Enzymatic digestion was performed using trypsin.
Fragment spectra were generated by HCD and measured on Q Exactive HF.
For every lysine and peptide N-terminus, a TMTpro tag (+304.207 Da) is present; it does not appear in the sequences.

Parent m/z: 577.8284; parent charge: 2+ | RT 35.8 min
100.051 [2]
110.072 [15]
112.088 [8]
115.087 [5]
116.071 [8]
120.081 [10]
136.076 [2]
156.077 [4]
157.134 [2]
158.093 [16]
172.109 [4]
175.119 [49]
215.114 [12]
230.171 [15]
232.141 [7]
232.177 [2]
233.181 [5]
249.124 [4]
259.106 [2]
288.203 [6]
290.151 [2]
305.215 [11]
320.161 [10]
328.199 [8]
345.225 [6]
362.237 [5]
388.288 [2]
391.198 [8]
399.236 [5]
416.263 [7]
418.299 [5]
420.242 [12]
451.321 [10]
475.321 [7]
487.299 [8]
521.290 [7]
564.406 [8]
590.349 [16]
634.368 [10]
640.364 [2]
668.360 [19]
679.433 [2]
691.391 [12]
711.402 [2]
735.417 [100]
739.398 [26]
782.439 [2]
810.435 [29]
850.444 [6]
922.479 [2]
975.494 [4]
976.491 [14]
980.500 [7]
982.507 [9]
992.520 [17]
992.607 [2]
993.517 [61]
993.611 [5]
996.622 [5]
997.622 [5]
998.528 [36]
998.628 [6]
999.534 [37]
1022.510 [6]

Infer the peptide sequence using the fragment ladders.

Neutral precursor mass: 1153.642 Da, from m/z 577.8284 at charge 2+.

y series, C-terminal end first, starting from the mass of water plus a proton (19.018):
y1 175.119: +156.101 = R
y2 232.141: +57.022 = G
y3 345.225: +113.084 = L/I
y4 416.263: +71.038 = A
y5 487.299: +71.036 = A
y6 634.368: +147.069 = F
y7 735.417: +101.049 = T
Delta mass, final y ion to intact peptide (MH+): 419.23 = D with the terminal +304.21

b ladder as read from the N-terminus, with a proton (1.007) as the base:
b1 420.242: +419.235 = D with the terminal +304.21
b2 521.290: +101.048 = T
b3 668.360: +147.070 = F
b4 739.398: +71.038 = A
b5 810.435: +71.037 = A
Gap from the last b ion to MH+ - H2O: 326.20 = a stretch of undetermined residues

Assigned peptide DTFAALGR, theoretical mass 1153.642 Da. Note that the steps do not separate L from I.

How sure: near certain, 99%
Ions assigned: 112.09 = imm. R-NH3, 120.08 = imm. F, 158.09 = y1-NH3, 175.12 = y1, 215.11 = y2-NH3, 232.14 = y2, 249.12 = TF internal, 290.15 = FAA internal, 305.22 = tag ion, 320.16 = TFA internal, 328.20 = y3-NH3, 345.23 = y3, 391.20 = TFAA internal, 399.24 = y4-NH3, 416.26 = y4, 420.24 = b1, 487.30 = y5, 521.29 = b2, 634.37 = y6, 640.36 = a3, 668.36 = b3, 711.40 = a4, 735.42 = y7, 739.40 = b4, 782.44 = a5, 810.44 = b5